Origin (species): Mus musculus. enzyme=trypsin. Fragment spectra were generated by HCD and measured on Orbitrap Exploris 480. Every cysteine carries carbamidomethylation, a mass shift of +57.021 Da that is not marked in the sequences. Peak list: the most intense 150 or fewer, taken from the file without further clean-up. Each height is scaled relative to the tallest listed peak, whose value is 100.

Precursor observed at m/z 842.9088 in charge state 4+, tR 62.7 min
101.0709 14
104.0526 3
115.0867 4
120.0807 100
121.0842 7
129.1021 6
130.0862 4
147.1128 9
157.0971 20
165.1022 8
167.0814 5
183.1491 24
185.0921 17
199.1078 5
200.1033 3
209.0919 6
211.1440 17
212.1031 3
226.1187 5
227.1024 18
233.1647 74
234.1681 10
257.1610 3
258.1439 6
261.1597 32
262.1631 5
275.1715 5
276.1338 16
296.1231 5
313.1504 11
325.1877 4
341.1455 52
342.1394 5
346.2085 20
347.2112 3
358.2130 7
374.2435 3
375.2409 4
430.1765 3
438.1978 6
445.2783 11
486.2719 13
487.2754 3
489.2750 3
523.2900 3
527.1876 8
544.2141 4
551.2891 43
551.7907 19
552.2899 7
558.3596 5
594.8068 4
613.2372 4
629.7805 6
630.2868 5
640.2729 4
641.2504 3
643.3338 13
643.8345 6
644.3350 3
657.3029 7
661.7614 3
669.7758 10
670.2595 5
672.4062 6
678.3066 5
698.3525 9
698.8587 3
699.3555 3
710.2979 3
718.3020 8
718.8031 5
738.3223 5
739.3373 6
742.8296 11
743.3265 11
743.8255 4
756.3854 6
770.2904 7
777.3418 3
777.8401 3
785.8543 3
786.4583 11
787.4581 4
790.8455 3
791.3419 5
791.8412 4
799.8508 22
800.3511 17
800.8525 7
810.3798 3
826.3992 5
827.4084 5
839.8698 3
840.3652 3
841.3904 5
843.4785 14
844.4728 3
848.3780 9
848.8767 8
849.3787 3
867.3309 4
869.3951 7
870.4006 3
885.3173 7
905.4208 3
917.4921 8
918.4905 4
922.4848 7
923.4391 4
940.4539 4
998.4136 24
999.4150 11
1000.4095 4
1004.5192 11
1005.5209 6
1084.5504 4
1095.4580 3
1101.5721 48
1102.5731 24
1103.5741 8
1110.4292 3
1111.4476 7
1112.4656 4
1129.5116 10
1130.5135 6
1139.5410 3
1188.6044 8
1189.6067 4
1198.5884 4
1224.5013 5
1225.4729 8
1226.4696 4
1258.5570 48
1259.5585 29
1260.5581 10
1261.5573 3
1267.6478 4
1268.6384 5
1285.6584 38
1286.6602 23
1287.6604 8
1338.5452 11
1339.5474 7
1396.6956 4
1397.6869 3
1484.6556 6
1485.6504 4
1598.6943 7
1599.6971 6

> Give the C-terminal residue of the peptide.
Lysine, i.e. K.

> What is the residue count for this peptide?
29 residues long.

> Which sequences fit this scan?
FILDGWHEMEPENPLFQPSPSMNNLVAQK (0.99)

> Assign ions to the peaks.
imm. Q = 101.0709, imm. M = 104.0526, imm. F = 120.0807, imm. F 13C = 121.0842, y1-H2O = 129.1021, y1-NH3 = 130.0862, y1 = 147.1128, int(PS-CO) = 157.0971, int(PS-H2O) = 167.0814, int(PL-CO) = 183.1491, int(PS) = 185.0921, int(EP-CO) = 199.1078, int(AQ) = 200.1033, int(EP-H2O) = 209.0919, int(PL) = 211.1440, int(NP) = 212.1031, int(QP) = 226.1187, int(EP) = 227.1024, a2 = 233.1647, a2 13C = 234.1681, y2-H2O = 257.1610, y2-NH3 = 258.1439, b2 = 261.1597, b2 13C = 262.1631, y2 = 275.1715, int(FQ) = 276.1338, int(QPS) = 313.1504, int(NPL) = 325.1877, int(PEN) = 341.1455, y3 = 346.2085, y3 13C = 347.2112, int(PLF) = 358.2130, b3 = 374.2435, int(PSMN) = 430.1765, int(PENP) = 438.1978, y4 = 445.2783, int(PLFQ) = 486.2719, int(PLFQ) 13C = 487.2754, b4 = 489.2750, y10++ = 551.2891, y10++ 13C = 551.7907, y10++ 13C2 = 552.2899, y5 = 558.3596, y11++ = 594.8068, b10++ = 629.7805, b10++ 13C = 630.2868, y12++ = 643.3338, y12++ 13C = 643.8345, y12++ 13C2 = 644.3350, int(PSMNNL) = 657.3029, y6 = 672.4062, b11++ = 678.3066, y13-H2O++ = 698.3525, y13-H2O++ 13C = 698.8587, y13-H2O++ 13C2 = 699.3555, b12++ = 742.8296, b12++ 13C = 743.3265, b12++ 13C2 = 743.8255, b13-H2O++ = 790.8455, b13-NH3++ = 791.3419, b13-NH3++ 13C = 791.8412, b13++ = 799.8508, b13++ 13C = 800.3511, b13++ 13C2 = 800.8525, b14-NH3++ = 839.8698, b14-NH3++ 13C = 840.3652, b14++ = 848.3780, b14++ 13C = 848.8767, b14++ 13C2 = 849.3787, y8 = 917.4921, y8 13C = 918.4905, y9 = 1004.5192, y9 13C = 1005.5209, y10-NH3 = 1084.5504, y10 = 1101.5721, y10 13C = 1102.5731, y10 13C2 = 1103.5741, b9 = 1129.5116, b9 13C = 1130.5135, y11 = 1188.6044, y11 13C = 1189.6067, b10 = 1258.5570, b10 13C = 1259.5585, b10 13C2 = 1260.5581, b10 13C3 = 1261.5573, y12-H2O = 1267.6478, y12-NH3 = 1268.6384, y12 = 1285.6584, y12 13C = 1286.6602, y12 13C2 = 1287.6604, y13-NH3 = 1396.6956, y13-NH3 13C = 1397.6869, b12 = 1484.6556, b12 13C = 1485.6504, b13 = 1598.6943, b13 13C = 1599.6971